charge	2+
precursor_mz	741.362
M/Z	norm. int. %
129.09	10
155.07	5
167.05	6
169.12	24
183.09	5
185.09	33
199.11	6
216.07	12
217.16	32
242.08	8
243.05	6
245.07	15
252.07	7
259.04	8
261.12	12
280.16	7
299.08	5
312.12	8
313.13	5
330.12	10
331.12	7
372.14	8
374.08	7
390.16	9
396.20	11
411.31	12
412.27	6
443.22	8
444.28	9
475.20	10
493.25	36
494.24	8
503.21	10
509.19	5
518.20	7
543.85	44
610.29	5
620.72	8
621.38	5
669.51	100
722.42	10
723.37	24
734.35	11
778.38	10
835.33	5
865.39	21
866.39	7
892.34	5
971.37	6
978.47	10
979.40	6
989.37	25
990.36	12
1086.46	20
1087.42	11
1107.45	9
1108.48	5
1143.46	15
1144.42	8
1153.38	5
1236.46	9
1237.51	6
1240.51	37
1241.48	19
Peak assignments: y_1 +R(+10) 185.09, y_3 +GG 299.08, y_5 +PP 493.25, y_8 +PGM 778.38, y_8 2+ 390.16, y_9 +G 835.33, y_10 +G 892.34, y_12 2+ +PP 543.85, y_13 +G 1143.46, y_14 2+ +P 620.72, y_15 2+ +P 669.51, y_1-H2O 167.05, b_12-H2O 971.37, b_3 or y_2 242.08, y_4 or b_5 396.20, b_6-H2O or y_5-H2O 475.20, b_12 or y_11 989.37, y_12 or b_13 1086.46, y_14 or b_15 1240.51, y_5 isotope 494.24, y_13 isotope 1144.42
Sequences that fit:
#1 SGPPGPPGGPGMPPGGR(+10) | almost certain, 99%
Elemental formula: C57[13C]6H98N16[15N]4O19S
Share of listed intensity explained: 49%
Cleavages seen: 10 of 16
From protein: Far upstream element-binding protein 2 (KHSRP, Q92945)
Observed mass: 1480.709 Da
Order not fixed by the main ion series: S1-G2, P10-M12

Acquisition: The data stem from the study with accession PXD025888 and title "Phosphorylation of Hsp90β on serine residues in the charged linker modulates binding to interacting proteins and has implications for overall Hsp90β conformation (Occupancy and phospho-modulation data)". Organism: Homo sapiens. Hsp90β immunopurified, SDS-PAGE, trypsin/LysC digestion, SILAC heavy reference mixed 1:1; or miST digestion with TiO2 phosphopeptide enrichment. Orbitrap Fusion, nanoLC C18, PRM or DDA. The experiment used Orbitrap Fusion as its mass spectrometer. MS2 resolution: low (0.5 m/z tolerance).